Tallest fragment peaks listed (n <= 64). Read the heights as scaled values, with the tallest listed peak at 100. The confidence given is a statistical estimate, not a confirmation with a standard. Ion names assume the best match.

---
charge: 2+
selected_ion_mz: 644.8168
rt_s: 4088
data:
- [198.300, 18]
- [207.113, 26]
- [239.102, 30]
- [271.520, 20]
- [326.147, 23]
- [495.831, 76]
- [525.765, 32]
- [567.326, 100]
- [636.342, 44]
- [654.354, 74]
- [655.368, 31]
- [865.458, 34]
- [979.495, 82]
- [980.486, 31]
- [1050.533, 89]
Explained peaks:
y2 +YG 239.10
b5 567.33
b6 +S 654.35
b9 +PGG 865.46
b10 +N 979.50
b11 +A 1050.53
b11++ 525.77
b6-H2O 636.34
int PGGN 326.15
Proposed peptide: RPDVVSPGGNAYG
Probability correct: 90%
Monoisotopic mass: 1287.6208 Da | Explained intensity: 71% | Cleavages seen: 5 of 12 | Observed mass: 1287.619 Da | Specificity: one end was not made by the enzyme

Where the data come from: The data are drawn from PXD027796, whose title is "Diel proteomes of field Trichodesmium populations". Recorded for this sample: organism: Trichodesmium; material: colonies of mixed morphology; setting: open ocean surface, subtropical Atlantic; extract: SDS protein extract, tryptic digest. enzyme=trypsin. MS instrument: Q Exactive HF.